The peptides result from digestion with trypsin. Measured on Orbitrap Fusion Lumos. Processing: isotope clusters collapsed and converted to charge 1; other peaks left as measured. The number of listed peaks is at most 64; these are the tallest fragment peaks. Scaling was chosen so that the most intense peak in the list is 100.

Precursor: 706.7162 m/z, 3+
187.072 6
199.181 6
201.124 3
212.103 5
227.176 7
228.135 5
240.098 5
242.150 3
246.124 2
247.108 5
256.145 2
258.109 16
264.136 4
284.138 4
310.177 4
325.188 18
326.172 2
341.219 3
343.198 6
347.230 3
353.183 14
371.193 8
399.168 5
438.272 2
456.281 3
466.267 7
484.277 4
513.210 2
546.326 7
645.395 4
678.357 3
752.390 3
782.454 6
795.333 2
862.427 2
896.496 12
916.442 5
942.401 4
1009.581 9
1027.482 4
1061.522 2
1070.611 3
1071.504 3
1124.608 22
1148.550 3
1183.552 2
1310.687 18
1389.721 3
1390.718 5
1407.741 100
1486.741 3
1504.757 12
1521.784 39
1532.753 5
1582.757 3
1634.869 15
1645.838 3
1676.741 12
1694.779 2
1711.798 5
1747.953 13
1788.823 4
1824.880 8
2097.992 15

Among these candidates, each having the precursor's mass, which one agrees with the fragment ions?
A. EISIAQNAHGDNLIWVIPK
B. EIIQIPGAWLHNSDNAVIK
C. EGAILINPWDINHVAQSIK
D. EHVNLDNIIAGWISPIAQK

Best fit: C

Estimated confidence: 99%
Fragment matches: y12 = 1407.741; y13 = 1521.784; y10 = 1124.608; INP internal = 325.188; y11 = 1310.687; b3 = 258.109; y14 = 1634.869; b4-H2O = 353.183; y15 = 1747.953; y8 = 896.496; y13-NH3 = 1504.757; y9 = 1009.581; b4 = 371.193; b5-H2O = 466.267; y5 = 546.326; IL internal = 227.176; IL-CO internal = 199.181; b2 = 187.072; a4 = 343.198; y7 = 782.454; y12-NH3 = 1390.718; PWD internal = 399.168; IN internal = 228.135; NP internal = 212.103; b3-H2O = 240.098; b5 = 484.277; PW internal = 284.138; y6 = 645.395; a5 = 456.281; y13-H2O++ = 752.390; GAI internal = 242.150; y3 = 347.230; LIN internal = 341.219; y12-H2O = 1389.721; SI internal = 201.124; PW-CO internal = 256.145; LINP internal = 438.272; NPWD internal = 513.210